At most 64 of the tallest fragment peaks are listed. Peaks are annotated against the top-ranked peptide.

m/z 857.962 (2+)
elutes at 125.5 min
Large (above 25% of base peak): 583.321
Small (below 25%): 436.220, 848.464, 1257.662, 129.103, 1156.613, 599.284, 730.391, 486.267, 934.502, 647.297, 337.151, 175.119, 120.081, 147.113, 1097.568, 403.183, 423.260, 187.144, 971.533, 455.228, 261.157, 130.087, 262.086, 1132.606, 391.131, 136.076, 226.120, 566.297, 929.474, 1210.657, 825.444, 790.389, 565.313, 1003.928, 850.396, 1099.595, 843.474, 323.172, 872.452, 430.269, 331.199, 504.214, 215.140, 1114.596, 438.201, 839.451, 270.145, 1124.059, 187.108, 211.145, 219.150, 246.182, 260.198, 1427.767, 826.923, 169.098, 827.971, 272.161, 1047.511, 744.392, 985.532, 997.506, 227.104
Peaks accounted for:
y1 +K	147.11
y2 +N	261.16
y4 +PQ	486.27
y5 +P	583.32
y6 +F	730.39
y7 +L	843.47
y8 +Q	971.53
y9 +Q	1099.60
y10 +G	1156.61
y11 +T	1257.66
y13 +GL	1427.77
b2 +VS	187.11
b8	744.39
b9 +Q	872.45
b10 +L	985.53
b11 +F	1132.61
y1-H2O	129.10
y1-NH3	130.09
y5-NH3	566.30
b2-H2O	169.10
b3-H2O	270.15
b11-H2O	1114.60
internal LT-CO	187.14
internal LT	215.14
internal PQ	226.12
internal TGL	272.16
internal PPQ	323.17
immonium F	120.08
Peptide matches:
1. VSTGLTGQQLFPPQNK (99%)
Modifications: none
Elemental formula: C76H123N21O24
Share of listed intensity explained: 58%
Bonds covered: 12 of 15
From protein: Protein argonaute-1 (AGO1, Q32KD4)
Location: 533-548
Species: Drosophila melanogaster
Residues the ladder does not order: V1-S2, G4-L5, P13-Q14

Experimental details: The specimen is from Drosophila melanogaster. Digestion of the proteins employed trypsin. Spectra were acquired by HCD fragmentation; the instrument was Q Exactive Plus.